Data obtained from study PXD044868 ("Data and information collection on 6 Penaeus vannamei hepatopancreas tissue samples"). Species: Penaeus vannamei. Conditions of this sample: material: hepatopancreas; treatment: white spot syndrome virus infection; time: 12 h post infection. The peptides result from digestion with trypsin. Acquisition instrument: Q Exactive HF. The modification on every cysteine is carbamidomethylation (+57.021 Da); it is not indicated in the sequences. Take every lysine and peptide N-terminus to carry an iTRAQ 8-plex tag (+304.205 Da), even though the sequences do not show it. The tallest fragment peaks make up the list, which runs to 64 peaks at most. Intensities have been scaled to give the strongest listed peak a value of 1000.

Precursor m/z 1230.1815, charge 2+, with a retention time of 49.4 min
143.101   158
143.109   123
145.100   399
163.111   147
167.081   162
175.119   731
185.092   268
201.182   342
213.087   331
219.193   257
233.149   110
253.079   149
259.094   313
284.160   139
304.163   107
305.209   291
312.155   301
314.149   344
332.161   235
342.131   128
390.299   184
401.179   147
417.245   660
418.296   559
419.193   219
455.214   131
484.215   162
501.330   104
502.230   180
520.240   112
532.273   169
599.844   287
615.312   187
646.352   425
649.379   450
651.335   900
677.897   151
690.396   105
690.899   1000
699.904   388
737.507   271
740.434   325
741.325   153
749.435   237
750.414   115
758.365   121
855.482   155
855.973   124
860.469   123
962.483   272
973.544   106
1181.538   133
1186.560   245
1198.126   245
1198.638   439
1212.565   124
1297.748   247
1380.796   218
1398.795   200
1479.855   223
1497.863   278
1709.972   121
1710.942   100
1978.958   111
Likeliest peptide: KSSESAVTVPDVPSFSTL [fairly confident, 90%]
Calculated mass: 2458.3416 Da
Share of listed intensity explained: 31%
Bond coverage: 7 of 17
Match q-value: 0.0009
Protein's organism: Penaeus vannamei
Cleavage: one end was not made by the enzyme
What each peak is: {"233.149": "y2", "284.160": "internal VPS", "312.155": "internal VPD", "314.149": "internal PSF-H2O", "332.161": "internal PSF", "419.193": "internal PSFS", "520.240": "internal PSFST", "651.335": "y6", "737.507": "b1", "740.434": "b9-H2O^2", "749.435": "b9^2", "750.414": "y7", "855.482": "b11^2", "962.483": "y9", "1297.748": "b7", "1380.796": "b8-H2O", "1398.795": "b8", "1479.855": "b9-H2O", "1497.863": "b9", "1709.972": "b11"}